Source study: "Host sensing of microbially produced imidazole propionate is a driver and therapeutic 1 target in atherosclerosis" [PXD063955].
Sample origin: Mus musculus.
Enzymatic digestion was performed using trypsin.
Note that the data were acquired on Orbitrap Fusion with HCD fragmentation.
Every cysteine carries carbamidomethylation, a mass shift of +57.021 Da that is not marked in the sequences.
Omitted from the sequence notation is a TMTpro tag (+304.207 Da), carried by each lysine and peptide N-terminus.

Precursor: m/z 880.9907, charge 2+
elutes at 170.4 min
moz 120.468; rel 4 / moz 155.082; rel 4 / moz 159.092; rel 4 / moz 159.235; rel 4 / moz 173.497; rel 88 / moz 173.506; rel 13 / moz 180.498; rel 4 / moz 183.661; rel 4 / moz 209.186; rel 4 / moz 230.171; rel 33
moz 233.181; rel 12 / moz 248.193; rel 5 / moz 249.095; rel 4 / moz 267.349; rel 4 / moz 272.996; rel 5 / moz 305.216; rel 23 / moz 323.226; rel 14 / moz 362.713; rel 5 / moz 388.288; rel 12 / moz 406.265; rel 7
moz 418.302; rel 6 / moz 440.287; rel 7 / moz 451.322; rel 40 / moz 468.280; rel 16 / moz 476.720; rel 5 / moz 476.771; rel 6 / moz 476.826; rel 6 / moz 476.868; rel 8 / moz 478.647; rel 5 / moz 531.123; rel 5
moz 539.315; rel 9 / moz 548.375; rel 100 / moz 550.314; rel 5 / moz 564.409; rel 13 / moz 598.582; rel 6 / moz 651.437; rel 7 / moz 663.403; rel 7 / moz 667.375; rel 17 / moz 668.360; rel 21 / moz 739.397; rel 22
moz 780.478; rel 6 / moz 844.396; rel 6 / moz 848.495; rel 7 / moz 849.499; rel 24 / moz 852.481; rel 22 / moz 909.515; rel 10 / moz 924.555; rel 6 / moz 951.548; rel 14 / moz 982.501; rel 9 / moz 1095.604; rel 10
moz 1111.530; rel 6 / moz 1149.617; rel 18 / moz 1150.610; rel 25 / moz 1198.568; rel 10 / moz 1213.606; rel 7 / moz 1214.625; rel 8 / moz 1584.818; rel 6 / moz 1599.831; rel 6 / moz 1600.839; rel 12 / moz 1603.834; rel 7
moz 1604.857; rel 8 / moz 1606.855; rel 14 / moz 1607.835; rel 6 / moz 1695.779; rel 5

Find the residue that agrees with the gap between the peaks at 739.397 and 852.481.
Subtraction gives 113.084, which matches the residue mass of leucine or isoleucine (L/I) (113.084).

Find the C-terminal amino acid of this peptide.
K, that is, lysine.

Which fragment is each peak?
451.32	y1
548.38	y2
663.40	y3
909.52	y5
406.27	b1
668.36	b3
739.40	b4
852.48	b5
951.55	b6
1213.61	b8
1149.62	b8-CH4SO
305.22	cleaved tag
1150.61	b8-CH4SO 13C

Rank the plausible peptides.
TFDAIVM[+15.9949]DPK, very high
Likely co-fragmented peptide: YAQWEESLK, 2+, precursor 881.49. Ions: b2 539.32, y2 564.41, y3 651.44, b3 667.38, y4 780.48, b5 982.50, y6 1095.60, b7 1198.57